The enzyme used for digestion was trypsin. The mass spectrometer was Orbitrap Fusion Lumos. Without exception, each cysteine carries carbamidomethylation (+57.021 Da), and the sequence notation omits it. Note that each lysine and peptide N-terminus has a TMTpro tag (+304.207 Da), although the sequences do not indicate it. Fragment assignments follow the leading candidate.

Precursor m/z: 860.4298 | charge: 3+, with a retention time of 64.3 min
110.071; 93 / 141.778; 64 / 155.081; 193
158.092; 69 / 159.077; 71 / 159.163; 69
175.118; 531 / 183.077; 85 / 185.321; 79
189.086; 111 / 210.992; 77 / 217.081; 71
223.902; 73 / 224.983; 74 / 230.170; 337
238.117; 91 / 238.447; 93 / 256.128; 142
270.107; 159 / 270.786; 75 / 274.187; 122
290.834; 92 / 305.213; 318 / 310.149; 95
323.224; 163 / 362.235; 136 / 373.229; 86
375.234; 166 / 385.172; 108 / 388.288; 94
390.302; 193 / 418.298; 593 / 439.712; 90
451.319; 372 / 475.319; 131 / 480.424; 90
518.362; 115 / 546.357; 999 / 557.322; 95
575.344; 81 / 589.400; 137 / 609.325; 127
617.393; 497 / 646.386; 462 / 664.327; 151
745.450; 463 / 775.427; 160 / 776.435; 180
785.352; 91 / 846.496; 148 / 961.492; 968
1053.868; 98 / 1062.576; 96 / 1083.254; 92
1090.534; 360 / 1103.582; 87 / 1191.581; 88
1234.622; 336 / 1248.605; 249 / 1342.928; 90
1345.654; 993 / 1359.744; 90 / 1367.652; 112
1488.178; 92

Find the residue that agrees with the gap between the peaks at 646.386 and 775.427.
The spacing comes out at 129.041. That corresponds to glutamate (E), residue mass 129.043.

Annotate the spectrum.
y1 +R at 175.118; y2 +V at 274.187; y3 +T at 375.234; y6 +GTI at 646.386; y7 +E at 775.427; y9 +GE at 961.492; y10 +E at 1090.534; y11 +T at 1191.581; y12 +G at 1248.605; y13 +P at 1345.654; b1 +L at 418.298; b2 +Q at 546.357; b3 +A at 617.393; b4 +Q at 745.450; b5 +T at 846.496; b7 +SE at 1062.576; b9 +GD at 1234.622; y1-NH3 at 158.092; y13-H2O 2+ at 664.327; a1 at 390.302; a2 at 518.362; a3 at 589.400; int. PG at 155.081; int. GT at 159.077; int. TS at 189.086; int. SE at 217.081; int. PGT-H2O at 238.117; int. PGT at 256.128; int. GDP at 270.107; int. PGTE at 385.172; whole tag at 305.213

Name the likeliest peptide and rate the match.
LQAQTSEGDPGTEGEEGTITVR
Confidence: 99%